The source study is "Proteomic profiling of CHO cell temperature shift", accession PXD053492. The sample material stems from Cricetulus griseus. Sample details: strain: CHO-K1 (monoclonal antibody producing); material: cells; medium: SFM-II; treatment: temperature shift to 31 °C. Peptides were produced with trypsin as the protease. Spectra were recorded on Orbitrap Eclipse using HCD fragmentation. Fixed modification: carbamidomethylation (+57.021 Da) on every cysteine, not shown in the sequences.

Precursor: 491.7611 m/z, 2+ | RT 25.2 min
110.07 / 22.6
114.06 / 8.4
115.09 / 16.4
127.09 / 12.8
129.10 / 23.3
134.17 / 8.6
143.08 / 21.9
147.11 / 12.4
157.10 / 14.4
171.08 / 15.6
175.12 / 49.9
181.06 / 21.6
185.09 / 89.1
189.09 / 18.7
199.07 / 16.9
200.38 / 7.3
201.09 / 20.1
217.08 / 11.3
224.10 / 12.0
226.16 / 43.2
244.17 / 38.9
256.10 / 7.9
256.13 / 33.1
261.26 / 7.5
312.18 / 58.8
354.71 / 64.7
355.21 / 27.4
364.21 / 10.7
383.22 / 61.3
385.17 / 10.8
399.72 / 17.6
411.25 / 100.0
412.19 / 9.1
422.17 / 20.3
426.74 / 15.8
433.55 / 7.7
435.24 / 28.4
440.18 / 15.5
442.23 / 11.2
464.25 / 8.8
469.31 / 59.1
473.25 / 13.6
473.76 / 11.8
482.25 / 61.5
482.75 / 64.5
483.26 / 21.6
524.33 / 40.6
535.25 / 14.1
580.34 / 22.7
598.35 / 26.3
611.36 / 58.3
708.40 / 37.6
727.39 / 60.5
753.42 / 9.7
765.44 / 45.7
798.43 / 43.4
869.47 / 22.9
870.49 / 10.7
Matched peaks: 114.06 -> b1, 129.10 -> y1-H2O, 147.11 -> y1, 157.10 -> a2, 185.09 -> b2, 226.16 -> y2-H2O, 244.17 -> y2, 256.13 -> b3, 364.21 -> y6++, 385.17 -> b4, 399.72 -> y7++, 435.24 -> y8++, 469.31 -> y4, 482.75 -> precursor-H2O++, 580.34 -> y5-H2O, 598.35 -> y5, 727.39 -> y6, 798.43 -> y7, 869.47 -> y8
Peptide matches:
1. [Acetyl]-AAAEEPKPK [99%]
PTMs: acetylation on the N-terminus
Molecular formula: C43H71N11O15
Monoisotopic mass: 981.5131 Da
Mass error: -5.6 ppm
Matched intensity: 39%
Bonds covered: 7 of 8
Precursor neutral mass: 981.508 Da